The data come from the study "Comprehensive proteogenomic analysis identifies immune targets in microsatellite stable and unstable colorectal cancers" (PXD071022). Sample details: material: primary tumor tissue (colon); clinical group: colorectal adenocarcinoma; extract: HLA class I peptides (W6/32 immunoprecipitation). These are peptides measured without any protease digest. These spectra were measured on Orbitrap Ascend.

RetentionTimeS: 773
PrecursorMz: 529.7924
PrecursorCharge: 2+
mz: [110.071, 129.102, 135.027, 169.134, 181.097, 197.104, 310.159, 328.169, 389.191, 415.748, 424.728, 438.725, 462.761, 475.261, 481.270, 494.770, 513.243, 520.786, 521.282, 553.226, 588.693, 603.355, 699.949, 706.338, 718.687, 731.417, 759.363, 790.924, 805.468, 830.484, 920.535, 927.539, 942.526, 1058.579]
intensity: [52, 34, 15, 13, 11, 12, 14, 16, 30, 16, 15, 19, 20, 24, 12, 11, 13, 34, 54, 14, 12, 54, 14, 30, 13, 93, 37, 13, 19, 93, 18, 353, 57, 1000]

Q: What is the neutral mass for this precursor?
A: The value is 1057.570 Da, the product of (m/z − 1.00728) and 2.

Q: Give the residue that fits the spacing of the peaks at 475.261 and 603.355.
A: A residue mass of 128.095, that of lysine (K), matches the observed gap of 128.094.

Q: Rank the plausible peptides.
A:
1. MPVQKQTRA [confident, 99%]

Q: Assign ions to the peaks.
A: 310.159: b3-H2O, 328.169: b3, 415.748: y7²⁺, 475.261: y4, 520.786: precursor-H2O²⁺, 521.282: precursor-NH3²⁺, 603.355: y5, 731.417: y6, 830.484: y7, 927.539: y8, 1058.579: precursor